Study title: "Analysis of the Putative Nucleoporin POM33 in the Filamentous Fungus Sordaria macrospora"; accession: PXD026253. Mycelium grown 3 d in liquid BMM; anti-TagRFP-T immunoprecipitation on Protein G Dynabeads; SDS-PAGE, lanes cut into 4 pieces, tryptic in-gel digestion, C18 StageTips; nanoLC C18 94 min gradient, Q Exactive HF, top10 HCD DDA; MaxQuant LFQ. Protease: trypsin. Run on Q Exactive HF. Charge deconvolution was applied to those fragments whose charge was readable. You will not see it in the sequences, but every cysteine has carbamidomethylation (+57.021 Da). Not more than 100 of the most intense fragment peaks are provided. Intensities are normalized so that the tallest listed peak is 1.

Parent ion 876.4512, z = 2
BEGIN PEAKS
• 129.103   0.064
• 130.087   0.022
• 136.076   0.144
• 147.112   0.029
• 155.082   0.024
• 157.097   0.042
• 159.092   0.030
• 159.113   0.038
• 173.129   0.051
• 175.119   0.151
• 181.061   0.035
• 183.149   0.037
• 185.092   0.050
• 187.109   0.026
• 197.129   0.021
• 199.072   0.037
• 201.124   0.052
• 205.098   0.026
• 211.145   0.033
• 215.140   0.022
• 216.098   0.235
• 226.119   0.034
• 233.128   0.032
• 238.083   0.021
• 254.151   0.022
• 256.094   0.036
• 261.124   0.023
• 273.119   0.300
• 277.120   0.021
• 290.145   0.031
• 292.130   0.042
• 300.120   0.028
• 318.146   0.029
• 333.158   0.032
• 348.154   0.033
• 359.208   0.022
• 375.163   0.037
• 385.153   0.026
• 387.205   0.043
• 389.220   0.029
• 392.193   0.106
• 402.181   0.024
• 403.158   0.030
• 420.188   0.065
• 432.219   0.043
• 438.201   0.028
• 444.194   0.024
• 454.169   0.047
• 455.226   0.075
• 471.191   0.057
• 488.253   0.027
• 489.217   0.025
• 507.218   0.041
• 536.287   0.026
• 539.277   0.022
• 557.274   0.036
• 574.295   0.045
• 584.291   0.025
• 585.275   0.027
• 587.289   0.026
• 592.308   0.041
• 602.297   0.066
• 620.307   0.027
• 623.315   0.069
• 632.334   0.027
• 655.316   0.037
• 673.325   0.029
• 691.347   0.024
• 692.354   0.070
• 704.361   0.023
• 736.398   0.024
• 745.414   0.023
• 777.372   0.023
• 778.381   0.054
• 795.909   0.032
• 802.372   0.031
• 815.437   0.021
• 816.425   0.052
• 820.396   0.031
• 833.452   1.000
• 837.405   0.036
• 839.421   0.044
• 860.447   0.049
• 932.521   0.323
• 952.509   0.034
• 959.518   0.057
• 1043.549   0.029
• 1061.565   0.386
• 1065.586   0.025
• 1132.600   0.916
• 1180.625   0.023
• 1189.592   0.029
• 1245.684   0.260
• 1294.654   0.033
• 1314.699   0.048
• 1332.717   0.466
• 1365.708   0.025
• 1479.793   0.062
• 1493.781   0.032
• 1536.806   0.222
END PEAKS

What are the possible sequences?
SQGFSIAEVPISFVDR
Confidence: 99%

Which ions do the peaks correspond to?
173.129 internal SI-CO | 175.119 y1 | 183.149 internal PI-CO | 197.129 internal VP | 199.072 b2-NH3 | 201.124 internal SI | 205.098 internal GF | 211.145 internal PI | 216.098 b2 | 256.094 b3-NH3 | 273.119 b3 | 290.145 y2 | 292.130 internal GFS | 333.158 internal QGF | 392.193 a4 | 402.181 b4-H2O | 403.158 b4-NH3 | 420.188 b4 | 507.218 b5 | 536.287 y4 | 592.308 a6 | 602.297 b6-H2O | 620.307 b6 | 623.315 y5 | 673.325 b7-H2O | 691.347 b7 | 736.398 y6 | 802.372 b8-H2O | 815.437 y7-H2O | 816.425 y7-NH3 | 833.452 y7 | 932.521 y8 | 1043.549 y9-H2O | 1061.565 y9 | 1132.600 y10 | 1245.684 y11 | 1314.699 y12-H2O | 1332.717 y12 | 1479.793 y13 | 1536.806 y14

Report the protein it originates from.
Dolichol-phosphate mannosyltransferase subunit 1 (SMACR_08577, A0A8S8ZQR8), residues 203 to 218.